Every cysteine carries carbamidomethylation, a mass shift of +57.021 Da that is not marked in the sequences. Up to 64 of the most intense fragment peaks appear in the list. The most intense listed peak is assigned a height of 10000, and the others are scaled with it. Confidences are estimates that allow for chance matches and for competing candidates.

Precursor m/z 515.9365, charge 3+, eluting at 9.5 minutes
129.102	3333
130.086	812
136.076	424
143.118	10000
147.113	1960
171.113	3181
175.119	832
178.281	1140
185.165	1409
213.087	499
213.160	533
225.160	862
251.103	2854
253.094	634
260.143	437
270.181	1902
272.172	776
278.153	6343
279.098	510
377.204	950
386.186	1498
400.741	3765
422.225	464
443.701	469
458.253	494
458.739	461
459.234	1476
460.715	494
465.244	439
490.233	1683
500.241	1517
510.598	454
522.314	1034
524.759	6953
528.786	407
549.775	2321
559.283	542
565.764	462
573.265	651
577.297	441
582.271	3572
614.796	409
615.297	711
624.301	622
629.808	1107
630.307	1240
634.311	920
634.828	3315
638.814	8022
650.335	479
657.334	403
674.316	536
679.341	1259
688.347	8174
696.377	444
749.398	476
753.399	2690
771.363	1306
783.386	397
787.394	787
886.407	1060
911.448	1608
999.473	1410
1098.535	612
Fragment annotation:
y1: 147.113
y2: 278.153
y4: 490.233
y6: 783.386
y8: 911.448
y9^2+: 524.759
y10^2+: 582.271
y11^2+: 638.814
y12^2+: 688.347
y12^3+: 459.234
b2: 171.113
b3: 270.181
b10^2+: 528.786
b12^2+: 634.828
y1-H2O: 129.102
y1-NH3: 130.086
y2-H2O: 260.143
y10-H2O^2+: 573.265
y11-H2O^2+: 629.808
y11-NH3^2+: 630.307
y12-H2O^2+: 679.341
a2: 143.118
internal LV-CO: 185.165
internal PD: 213.087
internal LV: 213.160
internal DH: 253.094
internal HGAR: 422.225
internal VLDH: 465.244
ID: GLVLDHGARHPDMK, secure
Molecular formula: C66H108N22O19S
Calculated mass: 1544.7882 Da
Precursor mass error: -0.3 ppm
Cleavages seen: 9 of 13
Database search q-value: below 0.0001
Protein's organism: Mus musculus
Precursor neutral mass: 1544.788 Da
Order not shown by the fragments: G1-L2, G7-A8, R9-H10, P11-D12

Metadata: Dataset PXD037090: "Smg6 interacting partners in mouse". The sample originates from Mus musculus. The study asks how the NMD endonuclease SMG6 acts in male germ cells and whether it links to the chromatoid body and the piRNA pathway. Testis lysates from adult mice were immunoprecipitated with anti-SMG6, anti-SMG7 or rabbit IgG control, and the bound proteins were identified by mass spectrometry. Experimental condition: material: chromatoid body from testis; genotype: control (Smg6 floxed, Ngn3-Cre negative); extract: DDX4 immunoprecipitation (chromatoid body isolation). Proteolysis was carried out with trypsin. Mass spectrometer LTQ Orbitrap Elite, fragmentation HCD.